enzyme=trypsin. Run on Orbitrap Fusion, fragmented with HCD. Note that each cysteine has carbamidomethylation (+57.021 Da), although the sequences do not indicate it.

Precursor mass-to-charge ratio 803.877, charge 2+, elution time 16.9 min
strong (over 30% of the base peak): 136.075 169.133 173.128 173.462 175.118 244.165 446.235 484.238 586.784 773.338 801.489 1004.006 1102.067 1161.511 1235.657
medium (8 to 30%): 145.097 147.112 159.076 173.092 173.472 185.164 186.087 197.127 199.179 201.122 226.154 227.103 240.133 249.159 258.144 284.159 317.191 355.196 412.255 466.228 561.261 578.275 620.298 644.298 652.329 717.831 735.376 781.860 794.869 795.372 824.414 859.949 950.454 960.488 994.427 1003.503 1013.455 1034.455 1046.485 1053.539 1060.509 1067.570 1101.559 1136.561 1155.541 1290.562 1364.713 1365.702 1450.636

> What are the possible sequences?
{"TAFDAATRPDDEAAR": "firm, 99%"}

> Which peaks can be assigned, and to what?
a2 (145.097) | b2 (173.092) | y1 (175.118) | y3 (317.191) | y4 (446.235) | b9++ (466.228) | y5 (561.261) | y11-NH3++ (578.275) | y11++ (586.784) | y12++ (644.298) | y13++ (717.831) | y7 (773.338) | parent-H2O++ (794.869) | y9-NH3 (1013.455) | b10 (1046.485) | y11-NH3 (1155.541) | b11 (1161.511) | b12 (1290.562)

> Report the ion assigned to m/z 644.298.
m/z 644.298, ion y12++, the last 12 residues (DAATRPDDEAAR), charge 2+.

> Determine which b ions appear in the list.
b2, b9, b10, b11 and b12.

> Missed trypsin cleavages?
The peptide contains none.